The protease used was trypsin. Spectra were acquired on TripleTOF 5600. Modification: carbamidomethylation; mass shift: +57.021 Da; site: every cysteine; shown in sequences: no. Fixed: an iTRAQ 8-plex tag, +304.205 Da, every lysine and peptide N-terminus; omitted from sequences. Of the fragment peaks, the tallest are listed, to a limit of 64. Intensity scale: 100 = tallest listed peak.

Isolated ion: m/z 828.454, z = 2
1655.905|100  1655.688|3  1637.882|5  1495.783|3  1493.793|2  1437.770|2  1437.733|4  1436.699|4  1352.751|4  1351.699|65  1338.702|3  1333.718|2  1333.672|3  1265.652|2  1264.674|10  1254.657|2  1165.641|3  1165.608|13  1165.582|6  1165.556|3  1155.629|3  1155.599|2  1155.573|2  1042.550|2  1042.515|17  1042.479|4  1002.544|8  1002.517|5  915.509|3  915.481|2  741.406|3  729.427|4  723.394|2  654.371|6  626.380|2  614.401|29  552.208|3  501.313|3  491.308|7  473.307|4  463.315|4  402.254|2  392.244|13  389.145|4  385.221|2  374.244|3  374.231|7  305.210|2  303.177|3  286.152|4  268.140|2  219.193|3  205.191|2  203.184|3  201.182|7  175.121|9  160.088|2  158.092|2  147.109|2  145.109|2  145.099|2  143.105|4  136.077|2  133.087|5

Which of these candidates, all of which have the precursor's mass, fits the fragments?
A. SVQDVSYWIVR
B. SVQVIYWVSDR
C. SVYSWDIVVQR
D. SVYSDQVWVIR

Option C: SVYSWDIVVQR.

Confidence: 0.99
Ion assignments:
- 136.077: imm(Y)
- 158.092: y1-NH3
- 175.121: y1
- 286.152: y2-NH3
- 303.177: y2
- 305.210: cleaved tag
- 385.221: y3-NH3
- 389.145: int(SWD)
- 392.244: b1
- 402.254: y3
- 463.315: a2
- 473.307: b2-H2O
- 491.308: b2
- 501.313: y4
- 552.208: int(YSWD)
- 614.401: y5
- 626.380: a3
- 654.371: b3
- 723.394: b4-H2O
- 729.427: y6
- 741.406: b4
- 915.509: y7
- 1002.544: y8
- 1042.515: b6
- 1155.599: b7
- 1165.608: y9
- 1254.657: b8
- 1264.674: y10
- 1655.905: parent